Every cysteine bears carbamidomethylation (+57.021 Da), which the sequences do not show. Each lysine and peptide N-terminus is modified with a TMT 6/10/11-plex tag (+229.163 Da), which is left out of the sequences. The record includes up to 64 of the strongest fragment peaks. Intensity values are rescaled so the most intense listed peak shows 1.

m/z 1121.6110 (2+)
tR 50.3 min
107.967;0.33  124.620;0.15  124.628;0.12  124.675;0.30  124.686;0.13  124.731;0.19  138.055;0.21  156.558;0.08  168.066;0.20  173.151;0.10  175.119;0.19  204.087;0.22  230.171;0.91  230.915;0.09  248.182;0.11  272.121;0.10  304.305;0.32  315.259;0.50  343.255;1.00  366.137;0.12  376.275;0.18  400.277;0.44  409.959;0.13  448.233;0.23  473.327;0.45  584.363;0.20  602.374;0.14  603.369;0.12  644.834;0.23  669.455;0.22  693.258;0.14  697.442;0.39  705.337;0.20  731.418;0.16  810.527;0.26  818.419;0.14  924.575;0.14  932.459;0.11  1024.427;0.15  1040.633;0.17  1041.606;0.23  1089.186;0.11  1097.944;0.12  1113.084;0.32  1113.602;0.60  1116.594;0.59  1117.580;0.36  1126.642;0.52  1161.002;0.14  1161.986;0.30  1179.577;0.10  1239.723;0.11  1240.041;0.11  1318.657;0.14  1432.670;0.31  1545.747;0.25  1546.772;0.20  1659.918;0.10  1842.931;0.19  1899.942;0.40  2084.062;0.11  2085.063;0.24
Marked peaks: y1 +R 175.119; y3 +CL 448.233; y6 +GAE 705.337; y7 +L 818.419; y8 +N 932.459; y10 +LA 1116.594; y12 +SD 1318.657; y13 +N 1432.670; y14 +L 1545.747; y17 +PSI 1842.931; y18 +G 1899.942; b1 +I 343.255; b2 +G 400.277; b4 +PS 584.363; b5 +I 697.442; b6 +L 810.527; b7 +N 924.575; b9 +SD 1126.642; b10 +L 1239.723; a1 315.259; a5 669.455; prec-NH3^2+ 1113.084; cleaved tag 230.171
Match: IGPSILNSDLANLGAECLR, probability 0.99
PTMs: only the fixed ones; Theoretical neutral mass: 2241.1990 Da; Share of listed intensity explained: 51%; Cleavages seen: 13 of 18; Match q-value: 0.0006; From protein: Ribulose-phosphate 3-epimerase (Rpe, A0A8I6GEB4); Taxon: Rattus norvegicus; Precursor neutral mass: 2241.207 Da; Order not fixed by the main ion series: P3-S4, S8-D9, G14-E16, C17-L18

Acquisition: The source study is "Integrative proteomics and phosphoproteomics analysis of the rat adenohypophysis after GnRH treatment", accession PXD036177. The material is from Rattus norvegicus. The proteins were cleaved with trypsin. Acquired on Q Exactive HF with HCD.